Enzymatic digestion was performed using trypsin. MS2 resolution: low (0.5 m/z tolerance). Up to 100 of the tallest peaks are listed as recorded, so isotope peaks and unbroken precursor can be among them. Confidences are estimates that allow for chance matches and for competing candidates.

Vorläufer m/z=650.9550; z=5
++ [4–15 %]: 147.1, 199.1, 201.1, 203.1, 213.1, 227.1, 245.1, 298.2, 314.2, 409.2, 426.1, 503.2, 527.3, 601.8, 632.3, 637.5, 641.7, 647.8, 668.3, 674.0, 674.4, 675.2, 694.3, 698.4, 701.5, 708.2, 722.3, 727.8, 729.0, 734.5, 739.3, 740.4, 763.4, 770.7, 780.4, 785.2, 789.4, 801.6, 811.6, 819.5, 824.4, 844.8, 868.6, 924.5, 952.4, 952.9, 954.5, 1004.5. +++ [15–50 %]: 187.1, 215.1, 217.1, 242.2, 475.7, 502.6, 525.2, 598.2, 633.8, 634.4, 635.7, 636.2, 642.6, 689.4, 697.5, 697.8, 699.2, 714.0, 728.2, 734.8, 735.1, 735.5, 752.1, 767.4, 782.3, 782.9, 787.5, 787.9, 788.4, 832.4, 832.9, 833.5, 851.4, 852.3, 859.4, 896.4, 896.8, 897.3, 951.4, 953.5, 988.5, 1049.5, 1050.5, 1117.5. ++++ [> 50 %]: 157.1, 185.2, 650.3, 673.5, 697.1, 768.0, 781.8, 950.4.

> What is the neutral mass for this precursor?
Mass (neutral) 3249.739 Da, computed as (m/z − 1.00728) × 5.

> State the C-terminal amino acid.
K, that is, lysine.

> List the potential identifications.
ALTGHLEEVVLALLKTPAQFDADELRAAMK
Match probability: 0.99

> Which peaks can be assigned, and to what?
147.1 y1, 157.1 a2, 185.2 b2, 475.7 b9++, 525.2 b10++, 598.2 y16+++, 673.5 y18+++, 674.0 b13++, 689.4 y6, 697.1 y19+++, 697.8 y12++, 722.3 b7, 735.1 y20+++, 768.0 y21+++, 781.8 y14++, 832.4 y15++, 851.4 b8, 852.3 b8 isotope, 896.8 y16++, 950.4 b9, 951.4 b9 isotope, 953.5 y17++, 1004.5 y9, 1049.5 b10, 1050.5 b10 isotope

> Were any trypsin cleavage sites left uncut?
2 (after K15 and R26).